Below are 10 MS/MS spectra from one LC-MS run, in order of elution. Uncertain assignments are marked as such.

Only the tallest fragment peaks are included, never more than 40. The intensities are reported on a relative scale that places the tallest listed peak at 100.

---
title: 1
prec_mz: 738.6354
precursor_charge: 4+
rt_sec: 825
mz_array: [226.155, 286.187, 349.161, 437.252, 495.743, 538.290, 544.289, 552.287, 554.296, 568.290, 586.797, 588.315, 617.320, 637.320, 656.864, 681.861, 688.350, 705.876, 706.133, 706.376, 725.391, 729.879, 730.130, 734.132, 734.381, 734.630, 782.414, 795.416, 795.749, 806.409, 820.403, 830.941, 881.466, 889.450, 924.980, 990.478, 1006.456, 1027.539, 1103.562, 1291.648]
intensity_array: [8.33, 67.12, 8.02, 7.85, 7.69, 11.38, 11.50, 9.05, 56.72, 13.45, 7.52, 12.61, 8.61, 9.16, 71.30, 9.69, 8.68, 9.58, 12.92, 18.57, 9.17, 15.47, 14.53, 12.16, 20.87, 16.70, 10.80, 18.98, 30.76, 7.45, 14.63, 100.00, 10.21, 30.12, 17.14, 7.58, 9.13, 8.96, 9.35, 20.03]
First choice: MPGGPKPGGGPGLSTPGGHPKPPHR[Methyl]GGGEPR[Methyl] - very low
Fragment ions: 226.155 internal PK; 286.187 y2+; 349.161 internal PGGH; 437.252 internal PGGPK; 495.743 b12++; 544.289 y10++; 552.287 b13++; 554.296 y16+++; 568.290 b6+; 586.797 b14-H2O++; 637.320 b15-H2O++; 656.864 y12++; 705.876 y30++++; 706.133 y30++++ isotope; 725.391 y13++; 734.132 parent-H2O++++; 734.381 parent-NH3++++; 734.630 parent-NH3++++ isotope; 782.414 y15++; 795.416 y25+++; 795.749 y25+++ isotope; 820.403 b19++; 830.941 y16++; 881.466 y17++; 889.450 b29+++; 924.980 y18++; 990.478 b12+; 1103.562 b13+; 1291.648 b15+

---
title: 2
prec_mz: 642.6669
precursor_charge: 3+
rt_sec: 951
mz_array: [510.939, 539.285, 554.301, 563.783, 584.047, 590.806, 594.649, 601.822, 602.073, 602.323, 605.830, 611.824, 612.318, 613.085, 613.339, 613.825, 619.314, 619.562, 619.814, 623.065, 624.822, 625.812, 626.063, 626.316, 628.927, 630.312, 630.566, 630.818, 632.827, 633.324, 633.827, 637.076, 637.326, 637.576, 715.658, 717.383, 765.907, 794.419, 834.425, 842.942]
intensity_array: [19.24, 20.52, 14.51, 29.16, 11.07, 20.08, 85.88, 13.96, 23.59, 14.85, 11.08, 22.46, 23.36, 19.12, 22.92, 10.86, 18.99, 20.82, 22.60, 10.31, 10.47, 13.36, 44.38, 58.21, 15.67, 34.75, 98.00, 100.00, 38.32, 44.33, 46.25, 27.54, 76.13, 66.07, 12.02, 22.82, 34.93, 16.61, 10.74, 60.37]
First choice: SGPPGPPGGPGMPPGGR[Dimethyl]GRGR - very low; alternatively SGPPGPPGGPGMPPGGRGR[Dimethyl]GR - very low
Fragment ions (best match): 594.649 y19+++; 611.824 y12++; 717.383 y15++; 765.907 y16++; 794.419 y17++; 834.425 y18-NH3++; 842.942 y18++

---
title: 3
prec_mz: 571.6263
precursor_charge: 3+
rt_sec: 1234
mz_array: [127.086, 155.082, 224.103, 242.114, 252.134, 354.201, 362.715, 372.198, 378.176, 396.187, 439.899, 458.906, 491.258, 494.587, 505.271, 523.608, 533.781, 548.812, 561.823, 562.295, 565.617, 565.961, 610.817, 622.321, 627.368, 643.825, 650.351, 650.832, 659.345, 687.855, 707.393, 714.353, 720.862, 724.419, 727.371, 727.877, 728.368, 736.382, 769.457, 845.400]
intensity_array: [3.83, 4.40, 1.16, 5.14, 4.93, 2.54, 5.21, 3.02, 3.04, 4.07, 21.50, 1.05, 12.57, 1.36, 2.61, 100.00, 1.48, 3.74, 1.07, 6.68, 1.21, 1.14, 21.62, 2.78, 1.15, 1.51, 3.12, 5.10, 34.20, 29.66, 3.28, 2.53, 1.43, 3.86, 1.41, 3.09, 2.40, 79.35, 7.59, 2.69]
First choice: SGPPGPPGGPGMPPGGR[Dimethyl]GR - moderate; alternatively SGPPGPPGGPGMPPGGRGR[Dimethyl] - very low
Fragment ions (best match): 127.086 internal GP-CO; 155.082 internal GP; 224.103 b3-H2O+; 242.114 b3+; 252.134 internal GPP; 354.201 y7-NH3++; 362.715 y7++; 378.176 b5-H2O+; 396.187 b5+; 491.258 y16+++; 505.271 y10++; 523.608 y17+++; 533.781 y11++; 562.295 y12++; 565.617 parent-H2O+++; 610.817 y13++; 627.368 y6+; 650.832 y14-NH3++; 659.345 y14++; 687.855 y15++; 707.393 y7-NH3+; 724.419 y7+; 727.877 y16-NH3++; 736.382 y16++

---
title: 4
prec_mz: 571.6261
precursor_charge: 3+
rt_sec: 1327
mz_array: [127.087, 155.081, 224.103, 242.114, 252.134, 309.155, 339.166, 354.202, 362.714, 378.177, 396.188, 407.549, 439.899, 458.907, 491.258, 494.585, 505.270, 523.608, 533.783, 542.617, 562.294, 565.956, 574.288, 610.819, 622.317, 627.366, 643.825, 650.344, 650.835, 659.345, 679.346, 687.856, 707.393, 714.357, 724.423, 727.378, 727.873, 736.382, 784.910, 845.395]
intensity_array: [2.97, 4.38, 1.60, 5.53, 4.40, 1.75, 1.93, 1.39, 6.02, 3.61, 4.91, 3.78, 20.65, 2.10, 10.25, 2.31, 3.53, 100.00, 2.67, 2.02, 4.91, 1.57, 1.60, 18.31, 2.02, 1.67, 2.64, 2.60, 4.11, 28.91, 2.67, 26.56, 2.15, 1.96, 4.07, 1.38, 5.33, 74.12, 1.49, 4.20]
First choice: SGPPGPPGGPGMPPGGR[Methyl]GR[Methyl] - high
Calculated mass: 1711.8577 Da | Mass error: -0.7 ppm | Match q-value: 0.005
Fragment ions: 127.087 internal GP-CO; 155.081 internal GP; 224.103 b3-H2O+; 242.114 b3+; 252.134 internal GPP; 309.155 internal GPPG; 339.166 b4+; 354.202 y7-NH3++; 362.714 y7++; 378.177 b5-H2O+; 396.188 b5+; 491.258 y16+++; 505.270 y10++; 523.608 y17+++; 533.783 y11++; 542.617 y18+++; 562.294 y12++; 565.956 parent-NH3+++; 610.819 y13++; 627.366 y6+; 650.835 y14-NH3++; 659.345 y14++; 679.346 y15-NH3++; 687.856 y15++; 707.393 y7-NH3+; 724.423 y7+; 727.873 y16-NH3++; 736.382 y16++; 784.910 y17++

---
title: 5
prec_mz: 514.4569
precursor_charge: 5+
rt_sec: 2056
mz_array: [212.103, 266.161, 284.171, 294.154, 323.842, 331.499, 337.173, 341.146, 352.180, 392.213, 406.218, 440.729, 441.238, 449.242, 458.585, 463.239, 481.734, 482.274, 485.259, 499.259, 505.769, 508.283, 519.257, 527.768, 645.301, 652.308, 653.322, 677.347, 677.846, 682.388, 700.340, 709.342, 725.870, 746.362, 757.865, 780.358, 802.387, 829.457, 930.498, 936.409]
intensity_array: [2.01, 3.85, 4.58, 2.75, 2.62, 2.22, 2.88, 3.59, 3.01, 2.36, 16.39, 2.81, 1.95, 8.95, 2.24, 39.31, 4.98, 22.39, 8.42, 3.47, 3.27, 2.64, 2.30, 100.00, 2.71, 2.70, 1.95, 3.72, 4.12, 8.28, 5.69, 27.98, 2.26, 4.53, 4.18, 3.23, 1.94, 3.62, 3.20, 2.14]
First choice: GRGR[Dimethyl]GQGNWGPPGGEM[Oxidation]TFSIPTHK - very low; alternatively GR[Dimethyl]GRGQGNWGPPGGEM[Oxidation]TFSIPTHK - very low
Fragment ions (best match): 212.103 internal PGG; 266.161 y2-H2O+; 284.171 y2+; 341.146 internal PGGE; 352.180 b10+++; 406.218 b8++; 449.242 internal TFSI; 482.274 y4+; 499.259 b9++; 519.257 b10-NH3++; 527.768 b10++; 652.308 y12-NH3++; 677.347 y13-CH4SO++; 677.846 y13-CH4SO++ isotope; 682.388 y6+; 700.340 y13-H2O++; 709.342 y13++; 725.870 y14-CH4SO++; 746.362 b15++; 757.865 y14++; 829.457 y7+; 930.498 y8+

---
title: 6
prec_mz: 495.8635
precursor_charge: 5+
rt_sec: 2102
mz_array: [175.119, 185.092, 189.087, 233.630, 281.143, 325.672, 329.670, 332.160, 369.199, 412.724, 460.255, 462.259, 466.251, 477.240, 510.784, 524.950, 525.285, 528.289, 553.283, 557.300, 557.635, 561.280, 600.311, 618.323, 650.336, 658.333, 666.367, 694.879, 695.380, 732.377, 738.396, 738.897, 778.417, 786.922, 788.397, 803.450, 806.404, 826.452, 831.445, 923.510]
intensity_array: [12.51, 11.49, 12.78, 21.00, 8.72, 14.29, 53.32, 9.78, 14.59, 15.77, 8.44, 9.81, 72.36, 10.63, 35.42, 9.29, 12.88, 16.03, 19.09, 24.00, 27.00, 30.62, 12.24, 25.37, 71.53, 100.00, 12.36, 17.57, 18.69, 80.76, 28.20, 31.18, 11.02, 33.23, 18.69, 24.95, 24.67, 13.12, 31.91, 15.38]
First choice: STSAKPFSPPSGPGR[Dimethyl]FPVPSPGHR - very low
Fragment ions: 175.119 y1+; 185.092 internal SP; 189.087 b2+; 233.630 y4++; 325.672 y6++; 332.160 internal PFS; 369.199 y3+; 460.255 internal KPFS; 466.251 y4+; 524.950 y15+++; 525.285 y15+++ isotope; 553.283 y5+; 557.300 y16+++; 557.635 y16+++ isotope; 650.336 y6+; 666.367 y12++; 694.879 y13++; 695.380 y13++ isotope; 732.377 y7-NH3+; 738.396 y14++; 738.897 y14++ isotope; 786.922 y15++; 788.397 b8-H2O+; 806.404 b8+

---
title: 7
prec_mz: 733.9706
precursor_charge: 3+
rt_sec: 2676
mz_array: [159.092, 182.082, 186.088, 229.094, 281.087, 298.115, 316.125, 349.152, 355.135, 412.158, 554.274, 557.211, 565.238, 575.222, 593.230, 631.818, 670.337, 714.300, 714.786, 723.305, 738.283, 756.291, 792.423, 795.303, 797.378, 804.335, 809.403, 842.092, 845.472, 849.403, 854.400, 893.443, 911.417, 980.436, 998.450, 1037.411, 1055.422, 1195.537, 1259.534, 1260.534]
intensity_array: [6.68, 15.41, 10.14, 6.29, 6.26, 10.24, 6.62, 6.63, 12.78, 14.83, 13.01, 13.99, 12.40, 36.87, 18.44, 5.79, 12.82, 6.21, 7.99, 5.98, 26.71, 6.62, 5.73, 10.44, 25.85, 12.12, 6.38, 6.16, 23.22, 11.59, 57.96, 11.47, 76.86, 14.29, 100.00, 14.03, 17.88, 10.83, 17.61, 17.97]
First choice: GGGGSGGYYGQGGM[Oxidation]SGGGWR[Dimethyl]GMY - high
Calculated mass: 2198.8898 Da | Mass error: +0.1 ppm | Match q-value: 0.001
Fragment ions: 159.092 W immonium; 182.082 y1+; 186.088 internal GQ; 229.094 b4+; 298.115 b5-H2O+; 316.125 b5+; 349.152 internal YGQ; 355.135 b6-H2O+; 412.158 b7-H2O+; 554.274 y4+; 565.238 a8+; 575.222 b8-H2O+; 593.230 b8+; 714.300 y14-NH3++; 738.283 b9-H2O+; 756.291 b9+; 795.303 b10-H2O+; 797.378 y6+; 804.335 y15++; 854.400 y7+; 911.417 y8+; 980.436 y9-H2O+; 998.450 y9+; 1037.411 b13-H2O+; 1055.422 b13+; 1195.537 y12-CH4SO+; 1259.534 y12+; 1260.534 y12+ isotope

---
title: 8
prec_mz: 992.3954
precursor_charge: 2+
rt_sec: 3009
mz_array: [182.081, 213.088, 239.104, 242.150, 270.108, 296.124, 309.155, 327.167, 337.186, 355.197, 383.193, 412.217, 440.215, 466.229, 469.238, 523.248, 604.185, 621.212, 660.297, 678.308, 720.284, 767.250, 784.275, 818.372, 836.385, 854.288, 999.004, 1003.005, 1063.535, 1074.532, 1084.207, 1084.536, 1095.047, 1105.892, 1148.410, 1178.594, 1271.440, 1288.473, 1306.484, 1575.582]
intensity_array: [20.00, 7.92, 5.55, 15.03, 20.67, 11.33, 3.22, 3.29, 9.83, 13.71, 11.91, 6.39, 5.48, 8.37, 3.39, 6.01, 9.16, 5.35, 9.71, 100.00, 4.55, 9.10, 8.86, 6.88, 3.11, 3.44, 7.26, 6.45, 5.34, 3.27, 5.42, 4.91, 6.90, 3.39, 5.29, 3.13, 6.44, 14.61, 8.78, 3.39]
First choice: MGM[Oxidation]GNNYSGGYGTPDGLGGY - moderate; alternatively M[Oxidation]GMGNNYSGGYGTPDGLGGY - very low
Fragment ions (best match): 182.081 y1+; 213.088 internal PD; 239.104 y2+; 270.108 internal PDG; 296.124 y3+; 383.193 internal PDGL; 440.215 internal PDGLG; 466.229 y5+; 604.185 b6-NH3+; 621.212 b6+; 660.297 y7-H2O+; 678.308 y7+; 767.250 b7-NH3+; 784.275 b7+; 818.372 y9-H2O+; 836.385 y9+; 854.288 b8-NH3+; 1148.410 b11+; 1288.473 b13-H2O+; 1306.484 b13+; 1575.582 b16+

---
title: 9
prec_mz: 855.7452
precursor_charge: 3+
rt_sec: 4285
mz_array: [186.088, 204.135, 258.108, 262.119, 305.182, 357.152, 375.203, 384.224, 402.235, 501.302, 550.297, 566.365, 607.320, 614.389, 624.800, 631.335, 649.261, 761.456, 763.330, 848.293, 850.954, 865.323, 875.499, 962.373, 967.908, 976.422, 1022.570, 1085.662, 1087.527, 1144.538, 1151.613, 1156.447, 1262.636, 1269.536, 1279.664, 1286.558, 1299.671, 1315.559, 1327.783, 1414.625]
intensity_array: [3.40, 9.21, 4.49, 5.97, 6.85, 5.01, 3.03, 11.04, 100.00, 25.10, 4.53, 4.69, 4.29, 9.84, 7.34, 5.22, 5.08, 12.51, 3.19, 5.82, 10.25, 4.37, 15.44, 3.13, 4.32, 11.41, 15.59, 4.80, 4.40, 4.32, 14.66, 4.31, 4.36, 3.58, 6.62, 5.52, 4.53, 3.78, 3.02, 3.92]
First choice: GQGNW[Trp->Kynurenin]NM[Oxidation]GPPGGLQEFNFIVPTGK - high
Calculated mass: 2564.2118 Da | Mass error: +0.8 ppm
Fragment ions: 186.088 b2+; 204.135 y2+; 258.108 internal QE; 262.119 internal FN; 305.182 y3+; 357.152 b4+; 375.203 internal NFI; 384.224 y4-H2O+; 402.235 y4+; 501.302 y5+; 550.297 internal PPGGLQ; 614.389 y6+; 631.335 y11-H2O++; 761.456 y7+; 848.293 b8-NH3+; 850.954 y16++; 865.323 b8+; 875.499 y8+; 962.373 b9+; 1022.570 y9+; 1151.613 y10+; 1156.447 b12-NH3+; 1262.636 y11-NH3+; 1269.536 b13-NH3+; 1279.664 y11+; 1286.558 b13+; 1414.625 b14+

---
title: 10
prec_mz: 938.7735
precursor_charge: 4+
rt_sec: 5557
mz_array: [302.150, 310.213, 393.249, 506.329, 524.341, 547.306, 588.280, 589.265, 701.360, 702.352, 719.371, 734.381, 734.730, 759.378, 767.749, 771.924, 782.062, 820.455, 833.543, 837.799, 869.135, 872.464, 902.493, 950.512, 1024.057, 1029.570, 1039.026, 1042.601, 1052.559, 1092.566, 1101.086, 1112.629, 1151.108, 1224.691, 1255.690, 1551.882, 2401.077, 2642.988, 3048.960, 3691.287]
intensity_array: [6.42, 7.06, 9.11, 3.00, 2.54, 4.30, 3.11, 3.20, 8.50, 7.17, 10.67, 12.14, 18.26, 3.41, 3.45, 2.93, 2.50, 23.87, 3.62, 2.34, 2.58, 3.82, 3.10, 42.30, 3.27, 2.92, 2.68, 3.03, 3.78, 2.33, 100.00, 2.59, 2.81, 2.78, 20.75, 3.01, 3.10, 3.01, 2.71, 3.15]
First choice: GGINTYIPLISLPLVPGFPYPTAATTAAAFR[Dimethyl]GAHLR - very low; alternatively GGINTYIPLISLPLVPGFPYPTAATTAAAFRGAHLR[Dimethyl] - very low
Fragment ions (best match): 302.150 internal PGF; 310.213 internal PLV; 524.341 internal PLISL; 547.306 y16+++; 588.280 b6-H2O+; 589.265 b6-NH3+; 701.360 b7-H2O+; 702.352 b7-NH3+; 719.371 b7+; 771.924 y15++; 820.455 y16++; 950.512 y18++; 1024.057 y19++; 1042.601 b10+; 1052.559 y20++; 1092.566 y21-NH3++; 1101.086 y21++; 1224.691 b12-H2O+; 1255.690 y24++

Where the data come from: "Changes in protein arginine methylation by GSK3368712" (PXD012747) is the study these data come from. The sample material stems from Homo sapiens. The proteins were cleaved with trypsin. Peptides were fragmented with HCD.